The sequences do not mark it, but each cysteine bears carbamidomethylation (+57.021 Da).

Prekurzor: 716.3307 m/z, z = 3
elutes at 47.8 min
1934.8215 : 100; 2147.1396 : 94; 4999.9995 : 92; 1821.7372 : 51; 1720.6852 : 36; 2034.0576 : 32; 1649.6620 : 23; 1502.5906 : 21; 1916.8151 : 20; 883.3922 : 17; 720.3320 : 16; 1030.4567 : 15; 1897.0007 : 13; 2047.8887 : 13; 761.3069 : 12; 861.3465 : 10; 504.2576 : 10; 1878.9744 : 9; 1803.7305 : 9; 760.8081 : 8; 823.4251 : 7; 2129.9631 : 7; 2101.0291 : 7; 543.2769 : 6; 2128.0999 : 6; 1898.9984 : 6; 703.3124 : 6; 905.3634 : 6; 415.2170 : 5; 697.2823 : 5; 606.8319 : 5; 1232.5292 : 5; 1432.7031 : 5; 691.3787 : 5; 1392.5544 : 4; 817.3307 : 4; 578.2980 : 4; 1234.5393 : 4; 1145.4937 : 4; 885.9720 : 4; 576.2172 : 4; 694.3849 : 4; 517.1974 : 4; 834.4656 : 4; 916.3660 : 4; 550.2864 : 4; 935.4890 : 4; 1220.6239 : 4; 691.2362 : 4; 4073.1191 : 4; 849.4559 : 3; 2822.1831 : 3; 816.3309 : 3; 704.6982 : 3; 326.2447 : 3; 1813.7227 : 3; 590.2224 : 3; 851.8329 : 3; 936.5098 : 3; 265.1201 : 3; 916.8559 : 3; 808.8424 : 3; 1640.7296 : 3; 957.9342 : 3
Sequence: VILTAEQCSDFYSEHYGK
ID confidence: 0.99
Runners-up: none close
Elemental formula: C95H139N23O32S; Precursor error: +1.2 ppm; Matched intensity: 49%; Bond coverage: 13 of 17; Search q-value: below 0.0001; Observed mass: 2145.970 Da
Matched peaks: {"y4": 504.26, "y6": 720.33, "y7": 883.39, "y8": 1030.46, "y9": 1145.49, "y10": 1232.53, "y11": 1392.55, "y12^2": 760.81, "y13": 1649.66, "y14": 1720.69, "y15": 1821.74, "y16": 1934.82, "y17": 2047.89, "b3": 326.24, "y6-NH3": 703.31, "y12-H2O": 1502.59, "y13-H2O^2": 816.33, "y14-H2O^2": 851.83, "y15-H2O": 1803.73, "y16-H2O": 1916.82, "internal LTAE": 415.22, "y12^2 M+1": 761.31}

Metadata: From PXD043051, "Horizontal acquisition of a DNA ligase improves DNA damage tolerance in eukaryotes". The sample was obtained from Adineta vaga. Sample conditions: material: whole animal soluble protein extract. Protease used: trypsin. Measurements were performed with timsTOF Pro as the instrument.